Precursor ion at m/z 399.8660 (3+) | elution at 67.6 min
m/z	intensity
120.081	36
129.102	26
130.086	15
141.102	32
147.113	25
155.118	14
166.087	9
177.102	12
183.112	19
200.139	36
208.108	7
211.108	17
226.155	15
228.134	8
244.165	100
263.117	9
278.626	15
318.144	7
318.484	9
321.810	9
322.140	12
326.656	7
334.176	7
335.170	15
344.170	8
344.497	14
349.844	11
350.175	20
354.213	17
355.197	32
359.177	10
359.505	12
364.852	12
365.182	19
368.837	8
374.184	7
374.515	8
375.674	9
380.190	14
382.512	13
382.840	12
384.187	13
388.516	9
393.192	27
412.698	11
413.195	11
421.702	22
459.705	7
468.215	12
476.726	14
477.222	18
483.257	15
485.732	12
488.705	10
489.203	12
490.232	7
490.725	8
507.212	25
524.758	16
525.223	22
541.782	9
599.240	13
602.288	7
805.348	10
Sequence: NLQGFLEQPK plus an aluminium ion in place of three protons (+23.958 Da), site not determined
Certainty: highly likely, 90%
Observed mass: 1196.576 Da
Fragment ions: y(1) = 147.113; y(2) = 244.165; y(4) = 525.223; y(4)^2 = 263.117; y(6)^2 = 393.192; y(7)^2 = 421.702; y(8)^2 = 485.732; b(2) = 228.134; y(1)-H2O = 129.102; y(1)-NH3 = 130.086; y(2)-H2O = 226.155; y(3)-H2O = 354.213; y(3)-NH3 = 355.197; y(4)-H2O = 507.212; y(6)-H2O^2 = 384.187; y(7)-H2O^2 = 412.698; y(8)-H2O^2 = 476.726; y(8)-NH3^2 = 477.222; b(2)-NH3 = 211.108; a(2) = 200.139; Imm-F = 120.081

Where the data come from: Proteins were subjected to digestion with trypsin. Mass spectrometer Orbitrap Exploris 480, fragmentation HCD.